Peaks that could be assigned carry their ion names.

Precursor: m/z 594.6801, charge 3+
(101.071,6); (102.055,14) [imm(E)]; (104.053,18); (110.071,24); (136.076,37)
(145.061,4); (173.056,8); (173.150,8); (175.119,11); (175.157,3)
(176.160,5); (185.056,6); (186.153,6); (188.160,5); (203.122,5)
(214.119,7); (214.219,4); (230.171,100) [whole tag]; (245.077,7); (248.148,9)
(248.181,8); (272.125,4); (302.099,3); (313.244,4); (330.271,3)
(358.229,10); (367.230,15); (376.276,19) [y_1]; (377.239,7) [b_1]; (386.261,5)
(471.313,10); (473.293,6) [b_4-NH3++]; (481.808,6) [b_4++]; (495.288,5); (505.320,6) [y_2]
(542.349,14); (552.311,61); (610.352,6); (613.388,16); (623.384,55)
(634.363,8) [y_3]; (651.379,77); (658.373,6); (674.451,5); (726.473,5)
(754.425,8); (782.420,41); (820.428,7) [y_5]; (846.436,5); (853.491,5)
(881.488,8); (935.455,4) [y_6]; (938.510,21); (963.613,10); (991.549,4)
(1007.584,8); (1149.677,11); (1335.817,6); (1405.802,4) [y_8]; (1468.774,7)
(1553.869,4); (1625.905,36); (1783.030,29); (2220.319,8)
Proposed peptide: [+229.1629]-FIK[+229.1629]DADEEK[+229.1629]
Est. probability: 90%
Calculated monoisotopic mass: 1781.0180 Da; Cleavages seen: 6 of 8; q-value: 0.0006; From protein: CAP-Gly domain-containing linker protein 1 (CLIP1, P30622); Position in protein: 1220-1228; Species: Homo sapiens; Neutral mass: 1781.018 Da

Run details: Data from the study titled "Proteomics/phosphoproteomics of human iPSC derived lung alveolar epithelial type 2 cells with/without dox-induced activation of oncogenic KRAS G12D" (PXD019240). Species of origin: Homo sapiens. Recorded for this sample: strain: iPSC line with NKX2-1 GFP and SFTPC tdTomato reporters; material: iPSC-derived alveolar epithelial type 2 cells; genotype: doxycycline-inducible KRAS G12D in AAVS1; extract: whole proteome; tmt mix: doxycycline vs vehicle. enzyme=trypsin. Instrument for these spectra: Q Exactive HF-X. Multiply charged fragments may be listed at their singly charged m/z, since the data were charge-deconvoluted.